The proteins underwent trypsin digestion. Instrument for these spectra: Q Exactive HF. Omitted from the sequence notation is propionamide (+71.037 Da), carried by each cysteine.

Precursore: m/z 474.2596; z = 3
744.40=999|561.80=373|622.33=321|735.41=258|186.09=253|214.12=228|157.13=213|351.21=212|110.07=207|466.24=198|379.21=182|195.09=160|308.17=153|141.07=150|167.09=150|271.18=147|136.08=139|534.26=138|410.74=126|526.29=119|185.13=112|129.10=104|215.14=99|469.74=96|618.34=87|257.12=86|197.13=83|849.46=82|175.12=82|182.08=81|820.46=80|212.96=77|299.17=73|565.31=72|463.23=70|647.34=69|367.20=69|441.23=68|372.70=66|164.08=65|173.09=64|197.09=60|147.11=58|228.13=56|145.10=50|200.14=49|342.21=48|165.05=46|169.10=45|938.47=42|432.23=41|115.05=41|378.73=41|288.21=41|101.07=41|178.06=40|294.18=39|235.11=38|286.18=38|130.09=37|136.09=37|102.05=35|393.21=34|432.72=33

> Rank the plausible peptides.
1) GGAIALGHPLAGSGSR | 0.99

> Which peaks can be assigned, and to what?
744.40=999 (y8)|561.80=373 (y12++)|622.33=321 (?)|735.41=258 (?)|186.09=253 (b3)|214.12=228 (?)|157.13=213 (?)|351.21=212 (?)|110.07=207 (imm. H)|466.24=198 (?)|379.21=182 (ALGH internal)|195.09=160 (?)|308.17=153 (LGH internal)|141.07=150 (?)|167.09=150 (?)|271.18=147 (a4)|136.08=139 (?)|534.26=138 (y6)|410.74=126 (?)|526.29=119 (y11++)|185.13=112 (?)|129.10=104 (?)|215.14=99 (?)|469.74=96 (y10++)|618.34=87 (y13++)|257.12=86 (?)|197.13=83 (?)|849.46=82 (?)|175.12=82 (y1)|182.08=81 (?)|820.46=80 (?)|212.96=77 (?)|299.17=73 (b4)|565.31=72 (?)|463.23=70 (y5)|647.34=69 (y7)|367.20=69 (?)|441.23=68 (y9++)|372.70=66 (y8++)|164.08=65 (?)|173.09=64 (?)|197.09=60 (?)|147.11=58 (?)|228.13=56 (?)|145.10=50 (?)|200.14=49 (?)|342.21=48 (?)|165.05=46 (?)|169.10=45 (?)|938.47=42 (y10)|432.23=41 (y9-H2O++)|115.05=41 (b2)|378.73=41 (?)|288.21=41 (?)|101.07=41 (?)|178.06=40 (?)|294.18=39 (?)|235.11=38 (?)|286.18=38 (?)|130.09=37 (?)|136.09=37 (?)|102.05=35 (?)|393.21=34 (?)|432.72=33 (y9-NH3++)